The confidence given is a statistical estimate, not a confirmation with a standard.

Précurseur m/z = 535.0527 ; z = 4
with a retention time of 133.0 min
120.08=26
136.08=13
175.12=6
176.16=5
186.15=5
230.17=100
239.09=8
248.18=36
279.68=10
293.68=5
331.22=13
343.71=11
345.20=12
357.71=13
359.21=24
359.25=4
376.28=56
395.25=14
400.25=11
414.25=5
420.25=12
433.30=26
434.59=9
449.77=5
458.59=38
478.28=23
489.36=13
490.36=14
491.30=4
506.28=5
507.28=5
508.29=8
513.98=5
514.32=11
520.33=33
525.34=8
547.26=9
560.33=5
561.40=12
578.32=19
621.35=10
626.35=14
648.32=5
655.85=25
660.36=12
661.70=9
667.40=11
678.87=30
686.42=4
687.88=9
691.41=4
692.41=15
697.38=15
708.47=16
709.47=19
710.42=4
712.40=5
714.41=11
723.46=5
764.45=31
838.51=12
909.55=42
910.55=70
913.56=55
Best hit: (+229.16)-RAEGAIAGFRDPFSGK(+229.16) (99%)
Molecular formula: C90[13C]8H155N25[15N]2O26
Monoisotopic mass: 2136.1846 Da
Precursor error: -1.3 ppm
Share of listed intensity explained: 47%
Cleavages seen: 11 of 15
Residues the ladder does not order: R1-E3, G4-A5, F9-R10
Peak assignments: 120.08 -> immonium F | 230.17 -> tag ion | 293.68 -> b3++ | 357.71 -> b5++ | 359.25 -> y1-NH3 | 376.28 -> y1 | 414.25 -> b6++ | 420.25 -> b10+++ | 433.30 -> y2 | 449.77 -> b7++ | 458.59 -> b11+++ | 478.28 -> b8++ | 520.33 -> y3 | 621.35 -> b10-NH3++ | 626.35 -> b4-NH3 | 655.85 -> y10++ | 667.40 -> y4 | 678.87 -> b11-NH3++ | 686.42 -> a5 | 697.38 -> b5-NH3 | 712.40 -> y11++ | 714.41 -> b5 | 764.45 -> y5

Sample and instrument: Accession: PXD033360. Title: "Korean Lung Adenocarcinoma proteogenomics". The sample originates from Homo sapiens. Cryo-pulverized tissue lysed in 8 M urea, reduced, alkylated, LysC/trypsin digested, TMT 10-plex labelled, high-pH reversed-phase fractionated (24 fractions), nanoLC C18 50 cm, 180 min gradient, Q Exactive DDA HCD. Sample conditions: material: lung tissue; clinical group: never-smoker lung adenocarcinoma without EGFR or ALK alteration; extract: tryptic peptides, high-pH reversed-phase fraction, global proteome; fraction: 8. Protease: trypsin. Acquired on Q Exactive with HCD.